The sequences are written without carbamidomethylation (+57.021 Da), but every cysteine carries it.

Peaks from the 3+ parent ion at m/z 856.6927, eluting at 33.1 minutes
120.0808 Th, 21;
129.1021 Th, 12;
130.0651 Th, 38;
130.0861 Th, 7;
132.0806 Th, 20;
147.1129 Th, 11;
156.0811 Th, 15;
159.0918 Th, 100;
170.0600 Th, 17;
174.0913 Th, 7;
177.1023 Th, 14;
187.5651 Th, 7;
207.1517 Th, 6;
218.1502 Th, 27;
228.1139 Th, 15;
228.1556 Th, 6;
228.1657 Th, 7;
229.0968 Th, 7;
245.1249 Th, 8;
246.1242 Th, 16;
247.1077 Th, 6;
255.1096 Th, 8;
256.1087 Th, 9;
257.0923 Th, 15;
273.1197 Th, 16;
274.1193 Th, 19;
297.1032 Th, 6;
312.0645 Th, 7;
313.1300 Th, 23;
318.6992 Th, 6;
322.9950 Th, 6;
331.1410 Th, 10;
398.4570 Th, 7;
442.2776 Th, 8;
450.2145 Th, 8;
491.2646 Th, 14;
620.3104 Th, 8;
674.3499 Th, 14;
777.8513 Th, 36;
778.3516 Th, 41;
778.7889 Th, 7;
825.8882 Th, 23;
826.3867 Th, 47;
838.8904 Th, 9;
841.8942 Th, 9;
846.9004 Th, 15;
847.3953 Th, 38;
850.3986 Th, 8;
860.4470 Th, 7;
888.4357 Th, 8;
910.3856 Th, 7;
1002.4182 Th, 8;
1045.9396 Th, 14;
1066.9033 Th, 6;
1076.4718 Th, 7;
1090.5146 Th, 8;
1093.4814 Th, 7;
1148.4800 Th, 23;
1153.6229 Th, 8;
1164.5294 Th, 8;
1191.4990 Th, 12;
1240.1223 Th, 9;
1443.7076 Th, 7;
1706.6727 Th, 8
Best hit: WSGFSGGAIECETAENTEECIAK + a sodium ion in place of a proton (+21.982 Da) (site open)
P(correct): 0.90
Protein's organism: Bos taurus
Assignments:
  159.0918 imm(W)
  218.1502 y2
  313.1300 b3-H2O
  120.0808 imm(F)
  274.1193 b2
  273.1197 int SGGA
  246.1242 a2
  491.2646 y4
  1045.9396 y19++
  1191.4990 y22++
  129.1021 y1-H2O
  147.1129 y1
  331.1410 b3
  256.1087 b2-H2O
  1164.5294 y10
  850.3986 y7
  620.3104 y5
  1002.4182 y18++
  1093.4814 y9
  130.0861 y1-NH3

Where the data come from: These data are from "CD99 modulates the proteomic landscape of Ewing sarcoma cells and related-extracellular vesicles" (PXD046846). The sample analysed here came from Homo sapiens. Experimental condition: strain: TC-71; material: extracellular vesicles from cell culture medium; health: Ewing sarcoma; medium: IMDM with 10% vesicle-depleted fetal bovine serum; time: 24 h conditioning; extract: RIPA lysate, tryptic digest. Digestion enzyme: trypsin. The mass spectrometer used for acquisition was Q Exactive.